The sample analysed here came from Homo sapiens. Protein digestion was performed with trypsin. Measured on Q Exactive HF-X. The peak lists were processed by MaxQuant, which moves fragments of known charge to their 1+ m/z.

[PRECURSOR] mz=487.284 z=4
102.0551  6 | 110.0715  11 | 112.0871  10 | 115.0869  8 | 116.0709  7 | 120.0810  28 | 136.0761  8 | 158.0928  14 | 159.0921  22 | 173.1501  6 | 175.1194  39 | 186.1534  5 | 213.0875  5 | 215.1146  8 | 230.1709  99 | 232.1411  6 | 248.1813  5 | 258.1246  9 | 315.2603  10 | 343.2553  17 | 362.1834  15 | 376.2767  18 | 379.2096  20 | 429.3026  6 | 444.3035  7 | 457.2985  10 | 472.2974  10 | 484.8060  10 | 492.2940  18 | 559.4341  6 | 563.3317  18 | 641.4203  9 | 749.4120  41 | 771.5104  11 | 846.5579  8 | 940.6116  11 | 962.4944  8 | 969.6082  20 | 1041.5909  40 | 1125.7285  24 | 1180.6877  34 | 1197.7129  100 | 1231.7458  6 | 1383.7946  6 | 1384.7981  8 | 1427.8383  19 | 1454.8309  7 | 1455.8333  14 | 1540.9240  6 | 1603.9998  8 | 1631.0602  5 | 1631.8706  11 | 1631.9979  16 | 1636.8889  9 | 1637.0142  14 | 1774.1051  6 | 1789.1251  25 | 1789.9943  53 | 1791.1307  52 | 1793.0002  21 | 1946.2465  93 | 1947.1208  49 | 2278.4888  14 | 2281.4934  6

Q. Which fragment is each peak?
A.
1197.71 b7
230.17 whole tag
749.41 y6
175.12 y1
1180.69 b7-NH3
120.08 immonium F
159.09 immonium W
379.21 y3
563.33 y5
492.29 y4
362.18 y3-NH3
158.09 y1-NH3
484.81 b5-NH3^2
112.09 immonium R-NH3
1384.80 b8 13C
215.11 y2-NH3
1454.83 b9
1383.79 b8
232.14 y2
559.43 a1

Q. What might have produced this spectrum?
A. [+229.1629]-K[+229.1629]GQGRPDWAIFGR
Posterior probability: 99%
Runners-up: none

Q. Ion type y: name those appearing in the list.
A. y1, y2, y3, y4, y5 and y6.

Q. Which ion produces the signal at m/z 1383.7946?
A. At m/z 1383.7946 the ion is b8, which denotes the first 8 residues (KGQGRPDW), charge 1+.

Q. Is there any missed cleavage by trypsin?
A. The chain stayed uncut after K1, which makes 1.